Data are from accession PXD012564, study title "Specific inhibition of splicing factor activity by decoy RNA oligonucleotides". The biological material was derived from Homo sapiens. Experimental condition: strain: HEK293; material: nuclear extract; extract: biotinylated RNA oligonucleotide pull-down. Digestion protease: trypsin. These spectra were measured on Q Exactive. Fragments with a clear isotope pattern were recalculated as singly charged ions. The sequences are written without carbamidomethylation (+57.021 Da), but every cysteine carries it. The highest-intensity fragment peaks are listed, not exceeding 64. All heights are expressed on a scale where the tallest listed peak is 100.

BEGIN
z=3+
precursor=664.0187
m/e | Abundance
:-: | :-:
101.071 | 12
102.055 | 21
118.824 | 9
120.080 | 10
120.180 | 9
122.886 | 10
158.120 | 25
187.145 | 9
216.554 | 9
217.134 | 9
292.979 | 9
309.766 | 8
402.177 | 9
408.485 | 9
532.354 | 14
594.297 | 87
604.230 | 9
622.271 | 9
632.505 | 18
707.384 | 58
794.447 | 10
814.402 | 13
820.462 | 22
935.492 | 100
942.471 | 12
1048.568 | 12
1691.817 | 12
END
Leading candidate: QCLILGEQIDLLQQYR
ID confidence: probable, 90%
Alternatives: nothing close
Modifications: only the fixed ones
Molecular formula: C87H144N24O27S
Calculated mass: 1989.0353 Da
Mass error: -0.5 ppm
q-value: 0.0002
Protein match: Structural maintenance of chromosomes flexible hinge domain-containing protein 1 (SMCHD1, A6NHR9)
Location: 1898-1913
Labelled peaks: 935.49 [y7] | 594.30 [y4] | 707.38 [y5] | 820.46 [y6] | 102.06 [immonium E] | 814.40 [b7] | 1048.57 [y8] | 101.07 [a1] | 942.47 [b8] | 402.18 [b3]